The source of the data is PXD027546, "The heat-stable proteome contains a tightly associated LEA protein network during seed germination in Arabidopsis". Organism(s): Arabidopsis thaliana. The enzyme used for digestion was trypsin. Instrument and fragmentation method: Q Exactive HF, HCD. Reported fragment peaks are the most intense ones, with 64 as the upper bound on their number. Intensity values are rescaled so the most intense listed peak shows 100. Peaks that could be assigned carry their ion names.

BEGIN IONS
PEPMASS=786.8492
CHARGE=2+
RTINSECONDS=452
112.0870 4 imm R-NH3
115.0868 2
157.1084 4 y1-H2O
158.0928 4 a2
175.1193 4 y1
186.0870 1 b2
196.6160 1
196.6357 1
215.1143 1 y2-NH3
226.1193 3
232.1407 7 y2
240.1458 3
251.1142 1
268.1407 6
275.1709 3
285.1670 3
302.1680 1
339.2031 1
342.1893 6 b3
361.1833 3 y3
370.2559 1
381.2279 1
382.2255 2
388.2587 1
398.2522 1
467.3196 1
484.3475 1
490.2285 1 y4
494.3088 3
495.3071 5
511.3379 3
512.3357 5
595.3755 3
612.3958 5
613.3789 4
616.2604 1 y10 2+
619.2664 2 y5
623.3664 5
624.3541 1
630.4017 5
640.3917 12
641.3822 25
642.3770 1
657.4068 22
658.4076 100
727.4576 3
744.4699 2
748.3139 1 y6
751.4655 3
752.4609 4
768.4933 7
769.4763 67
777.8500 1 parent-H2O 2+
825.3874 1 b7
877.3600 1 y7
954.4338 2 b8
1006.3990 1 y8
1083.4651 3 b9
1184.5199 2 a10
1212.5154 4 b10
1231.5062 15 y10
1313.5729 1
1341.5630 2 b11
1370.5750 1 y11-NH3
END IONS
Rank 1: GQRPQEEEEEEGR
Est. probability: 99%
Also possible: none
Mods: none | Molecular formula: C61H97N21O28 | Calculated mass: 1571.6812 Da | Precursor neutral mass: 1571.684 Da | Stretches of unproven order: G1-Q2, P4-Q5